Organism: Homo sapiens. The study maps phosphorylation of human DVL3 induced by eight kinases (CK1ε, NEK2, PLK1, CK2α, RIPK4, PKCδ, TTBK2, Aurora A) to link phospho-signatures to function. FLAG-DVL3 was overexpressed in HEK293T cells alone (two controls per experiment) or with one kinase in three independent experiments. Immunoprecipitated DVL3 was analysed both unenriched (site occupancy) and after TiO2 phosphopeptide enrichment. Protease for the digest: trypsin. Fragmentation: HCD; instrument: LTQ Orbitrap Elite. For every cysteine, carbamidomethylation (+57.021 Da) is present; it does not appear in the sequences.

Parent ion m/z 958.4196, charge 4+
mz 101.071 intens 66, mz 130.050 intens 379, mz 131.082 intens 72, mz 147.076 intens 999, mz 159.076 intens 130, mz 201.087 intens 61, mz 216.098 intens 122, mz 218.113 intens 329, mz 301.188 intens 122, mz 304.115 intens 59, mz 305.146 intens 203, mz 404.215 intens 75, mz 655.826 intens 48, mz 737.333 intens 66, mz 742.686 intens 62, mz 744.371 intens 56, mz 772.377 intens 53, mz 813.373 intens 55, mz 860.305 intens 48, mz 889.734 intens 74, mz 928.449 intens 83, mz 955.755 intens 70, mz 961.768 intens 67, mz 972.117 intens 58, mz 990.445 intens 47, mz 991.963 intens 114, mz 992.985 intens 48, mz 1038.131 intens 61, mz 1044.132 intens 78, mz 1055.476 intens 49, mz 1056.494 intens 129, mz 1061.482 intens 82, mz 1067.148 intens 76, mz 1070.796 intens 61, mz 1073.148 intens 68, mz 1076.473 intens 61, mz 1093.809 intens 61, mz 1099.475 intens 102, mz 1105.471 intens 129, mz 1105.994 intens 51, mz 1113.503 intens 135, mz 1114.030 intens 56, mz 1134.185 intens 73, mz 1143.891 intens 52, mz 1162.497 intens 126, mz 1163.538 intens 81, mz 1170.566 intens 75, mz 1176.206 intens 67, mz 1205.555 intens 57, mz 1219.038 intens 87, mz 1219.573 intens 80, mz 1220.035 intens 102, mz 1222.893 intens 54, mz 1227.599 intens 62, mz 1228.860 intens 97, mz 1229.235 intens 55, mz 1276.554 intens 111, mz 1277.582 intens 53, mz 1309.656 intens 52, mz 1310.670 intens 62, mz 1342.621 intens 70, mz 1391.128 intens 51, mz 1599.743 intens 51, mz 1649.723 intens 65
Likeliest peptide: TGGIGDSRPPSFHPHAGGGS(+79.97)QENLDNDTETDSLVSAQ
Estimated confidence: moderate, 80%
Close rivals: something unlisted [very weak, 20%]
Neutral mass: 3829.649 Da
Identified fragments:
101.071 imm(Q)
130.050 y1-NH3+
131.082 a2+
147.076 y1+
159.076 b2+
201.087 y2-NH3+
216.098 b3+
218.113 y2+
304.115 int(TDS)
305.146 y3+
404.215 y4+
744.371 b8+
772.377 b15++
991.963 b21-H3PO4++
1056.494 b22-H3PO4++
1105.471 b22++
1113.503 b23-H3PO4++
1162.497 b23++
1219.038 b24++
1228.860 b36+++
1276.554 b25++